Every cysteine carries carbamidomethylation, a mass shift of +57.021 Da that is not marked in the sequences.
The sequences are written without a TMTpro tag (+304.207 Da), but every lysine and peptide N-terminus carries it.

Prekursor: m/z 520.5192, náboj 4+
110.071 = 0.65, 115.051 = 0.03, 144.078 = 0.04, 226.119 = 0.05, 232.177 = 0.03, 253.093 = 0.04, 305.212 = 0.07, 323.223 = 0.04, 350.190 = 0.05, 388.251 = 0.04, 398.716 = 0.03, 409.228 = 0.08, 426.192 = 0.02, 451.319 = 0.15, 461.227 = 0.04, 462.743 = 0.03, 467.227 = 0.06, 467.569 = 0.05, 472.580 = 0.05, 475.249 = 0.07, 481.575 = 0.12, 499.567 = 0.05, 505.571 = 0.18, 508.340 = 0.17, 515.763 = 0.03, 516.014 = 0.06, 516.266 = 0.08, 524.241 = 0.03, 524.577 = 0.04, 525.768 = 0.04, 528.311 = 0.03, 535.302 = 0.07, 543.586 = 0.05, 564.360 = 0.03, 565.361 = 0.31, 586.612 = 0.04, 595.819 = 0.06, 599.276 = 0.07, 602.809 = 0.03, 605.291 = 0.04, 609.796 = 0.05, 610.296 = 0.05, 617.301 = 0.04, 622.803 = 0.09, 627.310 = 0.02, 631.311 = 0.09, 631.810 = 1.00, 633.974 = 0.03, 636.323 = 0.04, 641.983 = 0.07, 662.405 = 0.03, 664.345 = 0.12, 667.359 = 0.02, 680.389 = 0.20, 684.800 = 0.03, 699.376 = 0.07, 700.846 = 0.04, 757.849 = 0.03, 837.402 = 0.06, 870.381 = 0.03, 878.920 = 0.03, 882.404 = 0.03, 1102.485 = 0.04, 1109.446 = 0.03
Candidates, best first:
1) TEEERTPN(deam)HDGGK	0.98
Chemical formula: C74[13C]14H141N21[15N]4O32
Monoisotopic mass: 2078.0526 Da
Error: -2.3 ppm
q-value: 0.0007
Protein: Neural cell adhesion molecule 1 (NCAM1, P13591)
Location: 793-805
Labelled peaks: 631.810 is b(8)++; 110.071 is immonium H; 565.361 is y(3); 680.389 is y(4); 505.571 is b(10)+++; 508.340 is y(2); 451.319 is y(1); 664.345 is b(3); 622.803 is b(8)-H2O++; 516.266 is precursor-NH3++++; 409.228 is y(5)++; 535.302 is b(2); 475.249 is b(5)++; 305.212 is intact tag; 467.227 is b(9)+++; 837.402 is y(12)++; 516.014 is precursor-H2O++++; 472.580 is y(10)+++; 543.586 is b(12)+++; 525.768 is b(6)++; 253.093 is int. N(deam)H; 524.577 is b(11)+++; 115.051 is int. GG; 757.849 is b(10)++

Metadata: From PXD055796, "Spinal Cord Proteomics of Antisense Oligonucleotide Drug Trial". The sample material stems from Homo sapiens. Conditions of this sample: run type: fraction series; material: spinal cord tissue; extract: high-pH reversed-phase peptide fraction; fraction: 28. Peptides were generated by digestion with trypsin. Fragment spectra were generated by HCD and measured on Orbitrap Astral.